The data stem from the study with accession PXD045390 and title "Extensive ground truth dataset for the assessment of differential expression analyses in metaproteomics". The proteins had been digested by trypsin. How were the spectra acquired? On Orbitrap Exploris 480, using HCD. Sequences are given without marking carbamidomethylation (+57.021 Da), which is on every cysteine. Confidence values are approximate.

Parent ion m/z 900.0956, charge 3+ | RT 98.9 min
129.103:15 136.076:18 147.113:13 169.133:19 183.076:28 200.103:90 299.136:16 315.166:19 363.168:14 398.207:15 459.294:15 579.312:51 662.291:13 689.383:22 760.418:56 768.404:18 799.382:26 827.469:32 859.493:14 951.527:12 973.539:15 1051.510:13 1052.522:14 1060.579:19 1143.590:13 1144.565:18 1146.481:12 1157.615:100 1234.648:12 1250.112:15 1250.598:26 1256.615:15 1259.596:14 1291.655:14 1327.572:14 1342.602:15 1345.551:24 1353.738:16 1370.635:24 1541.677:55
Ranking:
#1 AQYTMTFDHYSPVPSNVATEIQAK | confident, 99%
Elemental formula: C120H180N30O39S
Precursor mass error: -3.5 ppm
Explained intensity: 65%
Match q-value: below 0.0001
Order not shown by the fragments: A1-Q2, T4-M5, T6-S11, P12-V13, T19-E20, I21-A23
Peak identities: y1-H2O (129.10) | Imm-Y (136.08) | y1 (147.11) | b2-NH3 (183.08) | b2 (200.10) | internal-PSN (299.14) | b3 (363.17) | internal-VPSN (398.21) | y4 (459.29) | y11 2+ (579.31) | y6 (689.38) | y7 (760.42) | y8 (859.49) | y9 (973.54) | y19 2+ (1052.52) | y10 (1060.58) | y11 (1157.62) | y22 2+ (1250.11) | b11 (1345.55) | y13 (1353.74) | b13 (1541.68)